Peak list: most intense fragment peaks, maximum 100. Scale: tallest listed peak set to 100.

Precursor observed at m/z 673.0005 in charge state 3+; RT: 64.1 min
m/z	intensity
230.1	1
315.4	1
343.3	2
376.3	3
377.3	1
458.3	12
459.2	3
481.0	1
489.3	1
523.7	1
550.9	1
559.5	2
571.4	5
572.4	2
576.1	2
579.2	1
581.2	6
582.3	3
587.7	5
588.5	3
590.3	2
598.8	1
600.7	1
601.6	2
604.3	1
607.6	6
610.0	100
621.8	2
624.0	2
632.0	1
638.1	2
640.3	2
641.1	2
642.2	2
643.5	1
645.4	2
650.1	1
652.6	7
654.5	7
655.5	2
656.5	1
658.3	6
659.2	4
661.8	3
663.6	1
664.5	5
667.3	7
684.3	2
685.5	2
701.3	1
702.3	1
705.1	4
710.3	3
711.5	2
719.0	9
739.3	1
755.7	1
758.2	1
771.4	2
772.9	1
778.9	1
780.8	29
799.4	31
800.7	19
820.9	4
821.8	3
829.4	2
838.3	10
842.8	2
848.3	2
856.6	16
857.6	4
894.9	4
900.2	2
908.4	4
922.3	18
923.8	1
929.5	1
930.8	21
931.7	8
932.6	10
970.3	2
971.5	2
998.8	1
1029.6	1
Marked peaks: 581.2 y5; 710.3 y6; 559.5 y10^2; 610.0 y11^2; 780.8 y14^2; 838.3 y15^2; 343.3 b1; 458.3 b2; 571.4 b3; 684.3 b4; 799.4 b5; 654.5 b10^2; 719.0 b11^2; 820.9 b13^2; 856.6 b14^2; 922.3 b15^2; 459.2 b2 M+1; 572.4 b3 M+1; 582.3 y5 M+1
Match: [TMT6plex]-LDILDTAGQEEFGAMR with a sodium ion in place of a proton (+21.982 Da) (unlocalised)
P(correct): 90%
Observed mass: 2015.980 Da

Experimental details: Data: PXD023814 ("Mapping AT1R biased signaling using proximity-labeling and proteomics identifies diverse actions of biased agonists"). The analysed material came from Homo sapiens. Experimental condition: material: cells (streptavidin-enriched proximity-labeled proteins); genotype: doxycycline-inducible AT1R-APEX overexpression; extract: biotin-streptavidin enrichment; method: TMT multiplexed labeling, Orbitrap. Cleavage enzyme: trypsin. Fragmentation: CID. Expect fragment mass errors of up to 0.5 m/z.